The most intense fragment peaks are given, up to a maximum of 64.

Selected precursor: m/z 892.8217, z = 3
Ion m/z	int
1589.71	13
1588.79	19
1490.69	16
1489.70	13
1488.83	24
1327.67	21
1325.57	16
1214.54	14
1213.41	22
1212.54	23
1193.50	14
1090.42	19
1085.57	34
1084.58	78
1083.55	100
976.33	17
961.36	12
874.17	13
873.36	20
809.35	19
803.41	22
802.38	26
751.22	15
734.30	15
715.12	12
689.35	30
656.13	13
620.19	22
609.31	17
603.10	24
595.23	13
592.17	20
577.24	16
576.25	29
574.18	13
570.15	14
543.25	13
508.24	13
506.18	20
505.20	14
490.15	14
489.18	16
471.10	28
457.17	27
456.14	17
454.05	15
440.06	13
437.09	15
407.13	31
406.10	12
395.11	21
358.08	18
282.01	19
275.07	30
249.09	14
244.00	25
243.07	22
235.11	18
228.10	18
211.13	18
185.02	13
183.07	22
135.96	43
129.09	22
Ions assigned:
275.07 → y(2) +KK
489.18 → y(4) +VD
576.25 → y(5) +S
689.35 → y(6) +L
802.38 → y(7) +L
873.36 → y(8) +A
1083.55 → y(10) +PL
1212.54 → y(11) +E
1325.57 → y(12) +L
1488.83 → y(13) +Y
228.10 → b(2) +IN
471.10 → b(4) +QD
570.15 → b(5) +V
976.33 → b(8) +YNE
454.05 → b(4)-17
135.96 → immonium Y
874.17 → y(8) isotope
1084.58 → y(10) isotope
1213.41 → y(11) isotope
1489.70 → y(13) isotope
Candidates, best first:
1) INQDVYNEIVYLEPLALLSVDKK: confident, 99%
Chemical formula: C123H198N28O38 | Monoisotopic mass: 2675.4422 Da | Precursor mass error: +0.4 ppm | Explained intensity: 42% | Source protein: Glycoside hydrolase family 42 N-terminal domain-containing protein (Tery_4433, Q10WF4) | Residues: 1023-1045 | Observed mass: 2675.443 Da

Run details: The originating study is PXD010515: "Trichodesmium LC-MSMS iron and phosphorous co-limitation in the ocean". The material is from Trichodesmium erythraeum IMS101. Sample conditions: strain: IMS101. Protein digestion was performed with trypsin. What were the spectra measured on? Orbitrap Fusion. The fragment scans are low resolution (about ±0.5 m/z).